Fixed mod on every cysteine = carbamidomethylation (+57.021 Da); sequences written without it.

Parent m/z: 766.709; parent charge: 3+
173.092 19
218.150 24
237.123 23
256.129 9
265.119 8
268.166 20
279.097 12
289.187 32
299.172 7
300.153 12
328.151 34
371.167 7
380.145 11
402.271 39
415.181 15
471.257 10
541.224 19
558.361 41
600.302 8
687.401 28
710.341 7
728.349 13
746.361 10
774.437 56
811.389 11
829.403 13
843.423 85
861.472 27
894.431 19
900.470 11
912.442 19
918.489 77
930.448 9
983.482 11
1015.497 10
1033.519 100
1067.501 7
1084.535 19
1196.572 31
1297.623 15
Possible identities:
1. ATIGQEQTTATYDGSSEGVLAAK | high, 99%
Modified residues: none; Chemical formula: C96H156N26O39; Calculated monoisotopic mass: 2297.1023 Da; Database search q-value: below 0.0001; Protein's organism: Sordaria macrospora; Termini: one end was not made by the enzyme; Order not fixed by the main ion series: A1-T2, I3-Q5, G18-V19, A22-K23
Explained peaks: 173.092 [b2], 218.150 [y2], 237.123 [int. TY-CO], 265.119 [int. TY], 268.166 [b3-H2O], 279.097 [int. YD], 289.187 [y3], 299.172 [int. IGQ], 380.145 [int. TYD], 402.271 [y4], 471.257 [b5], 558.361 [y6], 600.302 [b6], 687.401 [y7], 710.341 [b7-H2O], 728.349 [b7], 774.437 [y8], 811.389 [b8-H2O], 829.403 [b8], 861.472 [y9], 900.470 [y10-H2O], 912.442 [b9-H2O], 918.489 [y10], 930.448 [b9], 983.482 [b10-H2O], 1015.497 [y11-H2O], 1033.519 [y11], 1084.535 [b11-H2O], 1196.572 [y12], 1297.623 [y13]

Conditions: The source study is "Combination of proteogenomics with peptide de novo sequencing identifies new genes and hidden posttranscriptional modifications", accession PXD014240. The material is from Sordaria macrospora. Recorded for this sample: strain: R19027 (wild type); genotype: wild type; genome: PRJNA391581; material: mycelium; time: 7 days; medium: BMM liquid medium; method: trypsin digestion, pH 8. Digest: trypsin.